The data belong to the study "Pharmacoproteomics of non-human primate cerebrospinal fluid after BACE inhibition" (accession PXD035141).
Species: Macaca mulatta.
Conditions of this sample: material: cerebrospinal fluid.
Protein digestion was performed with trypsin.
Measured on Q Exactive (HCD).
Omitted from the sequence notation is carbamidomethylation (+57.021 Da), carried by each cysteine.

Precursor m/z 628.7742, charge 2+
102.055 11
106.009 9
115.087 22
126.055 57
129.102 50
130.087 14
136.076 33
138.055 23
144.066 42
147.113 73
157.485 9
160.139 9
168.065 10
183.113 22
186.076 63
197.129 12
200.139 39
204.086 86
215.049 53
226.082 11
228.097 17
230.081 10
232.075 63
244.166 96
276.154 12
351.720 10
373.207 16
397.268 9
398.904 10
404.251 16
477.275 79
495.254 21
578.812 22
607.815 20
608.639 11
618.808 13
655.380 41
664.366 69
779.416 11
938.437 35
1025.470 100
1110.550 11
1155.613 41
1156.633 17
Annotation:
* 129.102 = y1-H2O
* 130.087 = y1-NH3
* 136.076 = imm(Y)
* 147.113 = y1
* 232.075 = b2
* 404.251 = y4
* 664.366 = y6
* 938.437 = y8
* 1025.470 = y9
Potential peptides:
- ACSCNPYGTVK, near certain
Matched intensity: 32%
Bonds covered: 5 of 10
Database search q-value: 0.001
Residues whose order the peaks leave open: A1-C2, C4-N5, P6-Y7, G8-V10